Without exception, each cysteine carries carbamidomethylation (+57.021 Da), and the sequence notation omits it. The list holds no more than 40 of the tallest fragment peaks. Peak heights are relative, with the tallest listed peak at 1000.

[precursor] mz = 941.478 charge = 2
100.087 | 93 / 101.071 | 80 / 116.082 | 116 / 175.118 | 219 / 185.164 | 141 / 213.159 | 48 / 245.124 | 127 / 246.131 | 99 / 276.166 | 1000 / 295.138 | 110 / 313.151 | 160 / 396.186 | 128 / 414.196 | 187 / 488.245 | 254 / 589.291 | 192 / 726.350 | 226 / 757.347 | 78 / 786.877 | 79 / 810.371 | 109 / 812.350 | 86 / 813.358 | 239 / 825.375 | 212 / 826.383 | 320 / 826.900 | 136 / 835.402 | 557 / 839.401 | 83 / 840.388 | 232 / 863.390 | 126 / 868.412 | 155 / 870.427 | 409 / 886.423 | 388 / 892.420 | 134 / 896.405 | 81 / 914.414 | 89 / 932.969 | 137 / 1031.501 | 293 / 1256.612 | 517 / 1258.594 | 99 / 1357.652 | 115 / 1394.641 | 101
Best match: VLPSQTPQPAHHTPDTR [0.99]
Modified residues: none
Calculated monoisotopic mass: 1880.9493 Da
Bond coverage: 10 of 16
Protein: Abscission/NoCut checkpoint regulator (ZFYVE19, Q96K21)
Taxon: Homo sapiens
Fragment ions:
101.07	Q immonium
175.12	y1
185.16	a2
213.16	b2
276.17	y2
295.14	internal PSQ-H2O
313.15	internal PSQ
414.20	internal PSQT
488.25	y4
589.29	y5
726.35	y6
786.88	y14(2+)
835.40	y15(2+)
932.97	precursor-NH3(2+)
1031.50	y9
1256.61	y11
1357.65	y12

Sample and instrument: organism=Homo sapiens. Experimental condition: run type: fraction series; strain: MHCC97H; material: cells; health: hepatocellular carcinoma; method: Q Exactive, data-dependent LC-MS/MS. Fragmented by HCD.